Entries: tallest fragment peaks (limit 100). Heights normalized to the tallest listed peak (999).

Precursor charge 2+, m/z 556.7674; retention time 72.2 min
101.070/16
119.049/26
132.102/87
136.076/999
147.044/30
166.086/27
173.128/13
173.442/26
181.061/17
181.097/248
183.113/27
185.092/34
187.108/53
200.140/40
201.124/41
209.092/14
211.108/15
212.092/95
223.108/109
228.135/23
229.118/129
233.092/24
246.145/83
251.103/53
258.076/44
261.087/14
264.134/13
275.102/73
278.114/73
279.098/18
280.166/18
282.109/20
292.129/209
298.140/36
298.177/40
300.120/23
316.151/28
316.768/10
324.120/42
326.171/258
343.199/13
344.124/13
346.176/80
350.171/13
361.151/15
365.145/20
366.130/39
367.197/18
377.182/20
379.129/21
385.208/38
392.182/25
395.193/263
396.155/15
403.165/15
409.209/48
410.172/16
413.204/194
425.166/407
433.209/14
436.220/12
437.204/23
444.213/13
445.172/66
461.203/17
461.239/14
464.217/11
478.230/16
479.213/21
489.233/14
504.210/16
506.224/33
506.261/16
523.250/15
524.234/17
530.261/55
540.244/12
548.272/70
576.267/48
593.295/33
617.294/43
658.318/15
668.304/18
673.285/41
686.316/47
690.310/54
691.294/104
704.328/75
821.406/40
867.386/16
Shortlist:
- YQPDLSYNL (confidence 0.99)
Modified residues: none
Theoretical neutral mass: 1111.5186 Da
Cleavages seen: 6 of 8
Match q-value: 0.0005
Measured neutral mass: 1111.520 Da
Residues the ladder does not order: Y1-Q2, P3-D4
Explained peaks: immonium Q at 101.07 | y1 at 132.10 | immonium Y at 136.08 | y2-H2O at 228.14 | y2-NH3 at 229.12 | y2 at 246.15 | a2 at 264.13 | b2-NH3 at 275.10 | b2 at 292.13 | int. DLS-H2O at 298.14 | int. DLS at 316.15 | int. PDL at 326.17 | int. SYN at 365.15 | y3-NH3 at 392.18 | y3 at 409.21 | int. PDLS at 413.20 | y4-H2O at 478.23 | y4-NH3 at 479.21 | b4 at 504.21 | int. PDLSY at 576.27 | b5 at 617.29 | b6-H2O at 686.32 | int. PDLSYN at 690.31 | b6 at 704.33 | y7 at 821.41 | b7 at 867.39

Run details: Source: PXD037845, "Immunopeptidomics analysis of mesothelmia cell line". Organism(s): Homo sapiens. Measurement was carried out with no protease digestion. Data were collected on Orbitrap Fusion.